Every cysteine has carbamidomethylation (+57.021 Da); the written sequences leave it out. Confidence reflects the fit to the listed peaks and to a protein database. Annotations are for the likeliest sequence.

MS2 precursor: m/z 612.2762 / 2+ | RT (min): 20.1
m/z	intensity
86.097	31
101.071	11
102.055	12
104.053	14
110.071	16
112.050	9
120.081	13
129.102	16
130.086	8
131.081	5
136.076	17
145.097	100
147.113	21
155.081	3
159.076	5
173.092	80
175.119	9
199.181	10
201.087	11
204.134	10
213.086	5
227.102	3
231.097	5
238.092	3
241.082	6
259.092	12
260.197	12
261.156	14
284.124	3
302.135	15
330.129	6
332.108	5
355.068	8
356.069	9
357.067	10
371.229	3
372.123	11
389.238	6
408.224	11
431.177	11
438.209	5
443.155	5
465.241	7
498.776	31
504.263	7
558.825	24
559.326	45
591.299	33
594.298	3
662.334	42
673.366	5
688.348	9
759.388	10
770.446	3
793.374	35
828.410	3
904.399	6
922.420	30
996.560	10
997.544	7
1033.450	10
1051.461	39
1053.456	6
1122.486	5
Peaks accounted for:
  147.113 y1
  260.197 y2
  389.238 y3
  504.263 y4
  591.299 y5
  662.334 y6
  793.374 y7
  922.420 y8
  1051.461 y9
  173.092 b2
  302.135 b3
  431.177 b4
  129.102 y1-H2O
  130.086 y1-NH3
  371.229 y3-H2O
  904.399 y8-H2O
  1033.450 y9-H2O
  155.081 b2-H2O
  284.124 b3-H2O
  145.097 a2
  131.081 int AS-CO
  159.076 int AS
  201.087 int AE
  231.097 int EE-CO
  241.082 int EE-H2O
  259.092 int EE
  330.129 int AEE
  332.108 int SDE
  86.097 immonium L/I
  102.055 immonium E
  104.053 immonium M
Likeliest peptide: TAEEMASDELK - 0.99
Theoretical neutral mass: 1222.5387 Da | Cleavages seen: 9 of 10 | Protein: Transcription elongation factor A protein 1 (TCEA1, P23193) | Order not shown by the fragments: T1-A2

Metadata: The sample analysed here came from Homo sapiens. Recorded for this sample: run type: fraction series; strain: Hep3B; material: cells; health: hepatocellular carcinoma; method: Q Exactive, data-dependent LC-MS/MS; fraction: fraction 8. Fragmentation type: HCD.